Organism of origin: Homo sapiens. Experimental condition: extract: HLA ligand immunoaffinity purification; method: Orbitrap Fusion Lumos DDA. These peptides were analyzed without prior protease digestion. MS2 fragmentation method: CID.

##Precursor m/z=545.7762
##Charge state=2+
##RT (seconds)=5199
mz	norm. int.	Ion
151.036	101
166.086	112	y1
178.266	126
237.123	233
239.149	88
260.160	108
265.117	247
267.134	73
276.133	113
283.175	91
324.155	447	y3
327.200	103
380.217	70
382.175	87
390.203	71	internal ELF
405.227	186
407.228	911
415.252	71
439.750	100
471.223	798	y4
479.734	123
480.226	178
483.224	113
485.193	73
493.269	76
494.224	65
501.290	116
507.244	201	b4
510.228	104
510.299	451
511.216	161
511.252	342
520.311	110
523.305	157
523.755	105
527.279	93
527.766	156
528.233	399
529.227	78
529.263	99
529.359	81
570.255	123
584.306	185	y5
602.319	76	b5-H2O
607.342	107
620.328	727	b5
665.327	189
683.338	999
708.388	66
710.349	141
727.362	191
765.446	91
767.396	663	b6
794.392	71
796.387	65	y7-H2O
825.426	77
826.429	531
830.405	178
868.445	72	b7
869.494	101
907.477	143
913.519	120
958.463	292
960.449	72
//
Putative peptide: LYTELFTGF
Confidence: 0.99
Formula: C54H75N9O15 | Theoretical neutral mass: 1089.5383 Da | Bonds covered: 5 of 8 | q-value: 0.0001 | Source protein: E3 ubiquitin-protein ligase synoviolin (SYVN1, Q86TM6) | Precursor neutral mass: 1089.538 Da | Stretches of unproven order: L1-E4
Apparently also in the isolation window: FYATSIFQL (2+), giving y2 260.160, b3 382.175, y3 407.228, b4 483.224, y4 520.311, b5 570.255, y5 607.342, b6 683.338, y6 708.388, b7 830.405, b8 958.463